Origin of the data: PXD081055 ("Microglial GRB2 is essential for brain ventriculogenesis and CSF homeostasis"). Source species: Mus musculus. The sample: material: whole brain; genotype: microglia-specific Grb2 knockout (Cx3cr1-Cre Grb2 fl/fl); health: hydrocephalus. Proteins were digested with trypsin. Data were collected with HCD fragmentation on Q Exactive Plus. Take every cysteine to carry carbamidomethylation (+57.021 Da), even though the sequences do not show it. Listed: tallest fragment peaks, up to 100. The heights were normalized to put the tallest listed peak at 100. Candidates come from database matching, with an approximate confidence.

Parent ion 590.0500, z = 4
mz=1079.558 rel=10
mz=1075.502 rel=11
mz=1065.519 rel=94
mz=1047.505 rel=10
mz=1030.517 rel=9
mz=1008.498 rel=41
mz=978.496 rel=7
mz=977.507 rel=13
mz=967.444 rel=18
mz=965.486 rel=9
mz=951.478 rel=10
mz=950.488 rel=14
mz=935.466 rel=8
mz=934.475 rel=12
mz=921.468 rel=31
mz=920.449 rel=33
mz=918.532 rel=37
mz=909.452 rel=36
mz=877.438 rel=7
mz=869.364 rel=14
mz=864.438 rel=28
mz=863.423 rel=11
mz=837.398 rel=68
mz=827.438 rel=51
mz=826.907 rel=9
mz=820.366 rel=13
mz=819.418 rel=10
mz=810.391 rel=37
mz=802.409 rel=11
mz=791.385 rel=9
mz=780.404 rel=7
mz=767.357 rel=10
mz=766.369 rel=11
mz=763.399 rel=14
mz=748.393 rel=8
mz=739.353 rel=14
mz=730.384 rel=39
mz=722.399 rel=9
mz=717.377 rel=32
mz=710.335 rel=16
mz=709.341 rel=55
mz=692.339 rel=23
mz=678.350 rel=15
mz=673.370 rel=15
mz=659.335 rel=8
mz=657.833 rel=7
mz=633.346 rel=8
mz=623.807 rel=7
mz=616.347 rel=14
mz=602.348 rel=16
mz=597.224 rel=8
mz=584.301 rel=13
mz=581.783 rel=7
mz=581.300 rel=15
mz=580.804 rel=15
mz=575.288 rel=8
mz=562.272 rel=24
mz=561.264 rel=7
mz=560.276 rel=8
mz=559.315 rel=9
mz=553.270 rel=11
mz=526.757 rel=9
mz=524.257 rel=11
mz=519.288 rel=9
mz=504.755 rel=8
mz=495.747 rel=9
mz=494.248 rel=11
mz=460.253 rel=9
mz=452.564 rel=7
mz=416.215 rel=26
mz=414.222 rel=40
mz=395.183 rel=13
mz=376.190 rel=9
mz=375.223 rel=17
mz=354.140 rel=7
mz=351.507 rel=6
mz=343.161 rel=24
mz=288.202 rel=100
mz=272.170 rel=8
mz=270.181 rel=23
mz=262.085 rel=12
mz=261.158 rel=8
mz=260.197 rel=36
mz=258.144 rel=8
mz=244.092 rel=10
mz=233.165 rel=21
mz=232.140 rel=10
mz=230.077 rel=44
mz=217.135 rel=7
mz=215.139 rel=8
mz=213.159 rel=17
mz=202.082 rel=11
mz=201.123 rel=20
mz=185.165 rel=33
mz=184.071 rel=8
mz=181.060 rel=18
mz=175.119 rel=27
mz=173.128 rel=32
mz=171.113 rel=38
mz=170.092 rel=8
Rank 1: TDHGADIVSRPPHFPGGPSLGSR [0.99]
Calculated mass: 2356.1672 Da; Mass error: +1.5 ppm; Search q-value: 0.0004; Taxon: Mus musculus; Precursor neutral mass: 2356.171 Da; Order not shown by the fragments: T1-H3, G4-D6, I7-R10, S19-S22
Peak assignments: 175.119 is y1; 519.288 is y5; 616.347 is y6; 673.370 is y7; 730.384 is y8; 827.438 is y9; 414.222 is y9^2; 354.140 is b3; 597.224 is b6; 526.757 is b10^2; 351.507 is b10^3; 575.288 is b11^2; 623.807 is b12^2; 416.215 is b12^3; 692.339 is b13^2; 562.272 is b16^3; 965.486 is y19-17^2